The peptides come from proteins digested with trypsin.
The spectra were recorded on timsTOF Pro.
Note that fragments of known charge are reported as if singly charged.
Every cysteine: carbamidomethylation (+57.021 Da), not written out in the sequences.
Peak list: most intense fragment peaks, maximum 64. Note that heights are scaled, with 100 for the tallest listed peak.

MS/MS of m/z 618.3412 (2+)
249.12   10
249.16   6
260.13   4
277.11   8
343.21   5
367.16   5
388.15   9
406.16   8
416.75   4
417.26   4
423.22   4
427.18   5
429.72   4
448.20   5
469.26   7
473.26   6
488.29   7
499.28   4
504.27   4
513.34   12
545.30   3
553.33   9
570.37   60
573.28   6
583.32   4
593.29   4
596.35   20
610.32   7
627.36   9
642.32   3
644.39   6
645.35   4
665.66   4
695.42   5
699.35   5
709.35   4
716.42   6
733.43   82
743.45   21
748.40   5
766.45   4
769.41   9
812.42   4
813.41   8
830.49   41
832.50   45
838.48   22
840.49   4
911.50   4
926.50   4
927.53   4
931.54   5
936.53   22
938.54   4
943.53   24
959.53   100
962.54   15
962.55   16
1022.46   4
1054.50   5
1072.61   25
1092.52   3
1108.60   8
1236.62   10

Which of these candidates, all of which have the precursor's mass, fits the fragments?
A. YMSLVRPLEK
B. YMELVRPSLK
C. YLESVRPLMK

Option: C; peptide: YLESVRPLMK.

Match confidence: 99%
Ions assigned: y4 at 488.29; y5 at 644.39; y6 at 743.45; y7 at 830.49; y8 at 959.53; y9 at 1072.61; b6 at 748.40; b7(2+) at 423.22; b9(2+) at 545.30; y5-NH3 at 627.36; a2 at 249.16; internal SVR at 343.21